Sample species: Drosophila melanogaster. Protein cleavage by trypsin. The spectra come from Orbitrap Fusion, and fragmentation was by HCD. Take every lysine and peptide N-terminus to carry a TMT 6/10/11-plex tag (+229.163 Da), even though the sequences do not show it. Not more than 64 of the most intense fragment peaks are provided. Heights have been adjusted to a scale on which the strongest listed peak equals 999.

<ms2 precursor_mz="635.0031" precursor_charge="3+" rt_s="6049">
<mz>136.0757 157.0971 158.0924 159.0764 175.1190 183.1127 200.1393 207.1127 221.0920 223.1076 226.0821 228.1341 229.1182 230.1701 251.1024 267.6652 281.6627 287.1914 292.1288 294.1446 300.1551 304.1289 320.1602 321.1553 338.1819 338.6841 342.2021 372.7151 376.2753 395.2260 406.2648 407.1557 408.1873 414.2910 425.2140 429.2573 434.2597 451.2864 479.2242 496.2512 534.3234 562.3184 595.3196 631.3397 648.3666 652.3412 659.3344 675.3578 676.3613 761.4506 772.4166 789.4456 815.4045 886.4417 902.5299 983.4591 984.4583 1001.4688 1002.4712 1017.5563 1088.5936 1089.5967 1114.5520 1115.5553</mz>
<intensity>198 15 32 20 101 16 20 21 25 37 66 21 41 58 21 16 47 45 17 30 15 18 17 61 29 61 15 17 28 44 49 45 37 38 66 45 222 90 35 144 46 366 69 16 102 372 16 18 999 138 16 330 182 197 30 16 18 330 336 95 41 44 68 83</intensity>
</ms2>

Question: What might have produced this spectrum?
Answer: GFQNLIDAYGVASYR (secure, 99%)

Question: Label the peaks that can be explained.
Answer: 136.0757 (imm. Y) | 157.0971 (GV internal) | 158.0924 (y1-NH3) | 159.0764 (AS internal) | 175.1190 (y1) | 200.1393 (NL-CO internal) | 221.0920 (YG internal) | 223.1076 (SY-CO internal) | 228.1341 (NL internal) | 229.1182 (ID internal) | 230.1701 (whole tag) | 251.1024 (SY internal) | 287.1914 (b1) | 292.1288 (AYG internal) | 300.1551 (IDA internal) | 320.1602 (YGV internal) | 321.1553 (y2-NH3) | 338.1819 (y2) | 342.2021 (LID internal) | 406.2648 (a2) | 407.1557 (DAYG internal) | 408.1873 (y3-NH3) | 425.2140 (y3) | 434.2597 (b2) | 479.2242 (y4-NH3) | 496.2512 (y4) | 534.3234 (a3) | 562.3184 (b3) | 595.3196 (y5) | 648.3666 (a4) | 652.3412 (y6) | 659.3344 (b4-NH3) | 676.3613 (b4) | 761.4506 (a5) | 772.4166 (b5-NH3) | 789.4456 (b5) | 815.4045 (y7) | 886.4417 (y8) | 902.5299 (b6) | 983.4591 (y9-H2O) | 984.4583 (y9-H2O+i) | 1001.4688 (y9) | 1002.4712 (y9+i) | 1017.5563 (b7) | 1088.5936 (b8) | 1089.5967 (b8+i) | 1114.5520 (y10) | 1115.5553 (y10+i)

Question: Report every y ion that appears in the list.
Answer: y1, y2, y3, y4, y5, y6, y7, y8, y9 and y10.